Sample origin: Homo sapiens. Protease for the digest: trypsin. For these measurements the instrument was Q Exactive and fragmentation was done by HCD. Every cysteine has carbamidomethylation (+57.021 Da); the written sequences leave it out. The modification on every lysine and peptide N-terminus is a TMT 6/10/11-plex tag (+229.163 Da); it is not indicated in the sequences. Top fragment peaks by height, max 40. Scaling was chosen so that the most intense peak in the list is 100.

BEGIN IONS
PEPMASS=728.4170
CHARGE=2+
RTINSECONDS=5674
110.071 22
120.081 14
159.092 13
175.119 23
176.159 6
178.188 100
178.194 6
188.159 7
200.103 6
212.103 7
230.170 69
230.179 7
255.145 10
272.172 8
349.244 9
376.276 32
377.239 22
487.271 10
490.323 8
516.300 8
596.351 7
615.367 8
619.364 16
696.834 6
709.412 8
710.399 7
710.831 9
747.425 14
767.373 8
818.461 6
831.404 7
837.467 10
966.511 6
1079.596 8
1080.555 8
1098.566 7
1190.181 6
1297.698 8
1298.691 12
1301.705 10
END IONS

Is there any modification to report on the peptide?
None to report.

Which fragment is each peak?
120.081	Imm-F
230.170	cleaved tag
349.244	a1
376.276	y1
377.239	b1
490.323	b2
619.364	b3
709.412	y4
747.425	b4
818.461	b5
837.467	y5
966.511	y6
1079.596	y7
1080.555	b7

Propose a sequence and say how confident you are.
FLEQAFDK, probability 0.99

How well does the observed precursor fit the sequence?
The expected m/z is 728.4160, making the error +1.3 ppm.

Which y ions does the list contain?
y1, y4, y5, y6 and y7.

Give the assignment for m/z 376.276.
The m/z 376.276 peak is y1, meaning the last residue (K), charge 1+.